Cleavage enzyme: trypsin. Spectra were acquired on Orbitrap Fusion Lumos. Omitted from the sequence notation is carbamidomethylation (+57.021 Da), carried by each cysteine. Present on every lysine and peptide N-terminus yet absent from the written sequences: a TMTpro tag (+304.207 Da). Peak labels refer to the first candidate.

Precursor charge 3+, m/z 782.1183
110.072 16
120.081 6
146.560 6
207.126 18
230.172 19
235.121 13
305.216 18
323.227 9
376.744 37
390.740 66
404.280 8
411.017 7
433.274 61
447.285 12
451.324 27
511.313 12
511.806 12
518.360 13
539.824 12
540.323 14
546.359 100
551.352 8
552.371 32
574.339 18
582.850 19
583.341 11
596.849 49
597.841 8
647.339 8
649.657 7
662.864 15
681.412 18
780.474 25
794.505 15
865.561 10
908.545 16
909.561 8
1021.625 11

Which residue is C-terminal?
K, lysine.

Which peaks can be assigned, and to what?
546.359,b2
390.740,b4 2+
433.274,b1
596.849,b8 2+
552.371,y2
451.324,y1
780.474,b4
305.216,tag ion
681.412,y3
207.126,internal PH-CO
908.545,y5
110.072,immonium H
794.505,y4
540.323,b7 2+ isotope
518.360,a2
235.121,internal PH
511.313,b6 2+
539.824,b7 2+
447.285,b5 2+
1021.625,b6

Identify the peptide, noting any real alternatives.
QIPHIQGNMINLETK 0.99

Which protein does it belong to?
Solute carrier family 15 member 2 (Slc15a2, Q9ES07), residues 711 to 725.